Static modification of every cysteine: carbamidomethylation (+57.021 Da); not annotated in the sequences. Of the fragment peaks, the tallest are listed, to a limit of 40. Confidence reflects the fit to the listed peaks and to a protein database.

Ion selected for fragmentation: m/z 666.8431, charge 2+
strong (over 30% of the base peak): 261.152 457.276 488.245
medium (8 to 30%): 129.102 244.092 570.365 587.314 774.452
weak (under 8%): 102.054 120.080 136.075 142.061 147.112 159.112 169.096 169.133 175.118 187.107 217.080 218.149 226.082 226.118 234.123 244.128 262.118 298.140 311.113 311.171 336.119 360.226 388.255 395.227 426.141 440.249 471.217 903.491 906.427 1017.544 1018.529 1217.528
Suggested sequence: VSENEGFIPVNK (0.99)
Elemental formula: C59H93N15O20 | Monoisotopic mass: 1331.6721 Da | Mass error: -0.4 ppm | Matched intensity: 65% | Bonds covered: 9 of 11 | Residues whose order the peaks leave open: V1-S2, G6-F7
Interpreted peaks: 147.112 is y1 | 261.152 is y2 | 360.226 is y3 | 457.276 is y4 | 570.365 is y5 | 774.452 is y7 | 903.491 is y8 | 1017.544 is y9 | 187.107 is b2 | 129.102 is y1-18 | 244.128 is y2-17 | 440.249 is y4-17 | 169.096 is b2-18 | 298.140 is b3-18 | 159.112 is a2 | 217.080 is internal-SE | 226.082 is internal-EN-18 | 244.092 is internal-EN | 311.171 is internal-PVN | 102.054 is imm E | 120.080 is imm F

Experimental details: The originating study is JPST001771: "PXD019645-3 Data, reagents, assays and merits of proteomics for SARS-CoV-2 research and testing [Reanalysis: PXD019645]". The peptides result from digestion with trypsin. The peptides were measured on Orbitrap Fusion Lumos.